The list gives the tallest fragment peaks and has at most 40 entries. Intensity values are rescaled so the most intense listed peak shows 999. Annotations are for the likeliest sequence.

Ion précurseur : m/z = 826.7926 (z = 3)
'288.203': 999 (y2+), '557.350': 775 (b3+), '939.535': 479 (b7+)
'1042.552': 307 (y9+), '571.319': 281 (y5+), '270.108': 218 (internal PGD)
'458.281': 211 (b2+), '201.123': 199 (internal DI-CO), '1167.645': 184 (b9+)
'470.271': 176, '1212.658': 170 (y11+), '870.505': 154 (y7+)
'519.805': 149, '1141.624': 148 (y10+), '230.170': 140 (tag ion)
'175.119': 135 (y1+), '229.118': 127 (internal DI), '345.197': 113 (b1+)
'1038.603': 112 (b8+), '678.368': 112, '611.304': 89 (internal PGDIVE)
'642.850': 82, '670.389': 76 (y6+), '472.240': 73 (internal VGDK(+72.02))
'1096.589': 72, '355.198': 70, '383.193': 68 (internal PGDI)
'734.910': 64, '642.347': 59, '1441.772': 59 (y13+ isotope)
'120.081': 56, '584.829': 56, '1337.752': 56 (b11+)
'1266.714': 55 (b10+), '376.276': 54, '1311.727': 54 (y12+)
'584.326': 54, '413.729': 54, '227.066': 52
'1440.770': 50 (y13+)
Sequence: (+229.16)-DIVPGDIVEVAVGDK(+72.02)VPADIR
Conf.: 0.35
Other contenders: (+229.16)-DIVPGDIVEVAVGDK(+72.02)VPADLR 0.35
Leucine and isoleucine cannot be told apart here.

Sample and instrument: The material is from Mus musculus. Sample details: strain: C57BL/6J; material: quadriceps muscle; extract: TiO2 phosphopeptide enrichment (acetyl-lysine flow-through); sex: female; mixed groups: young, aged, aged + Corylin, pooled reference. Digest: trypsin. Data acquired on Orbitrap Fusion Lumos.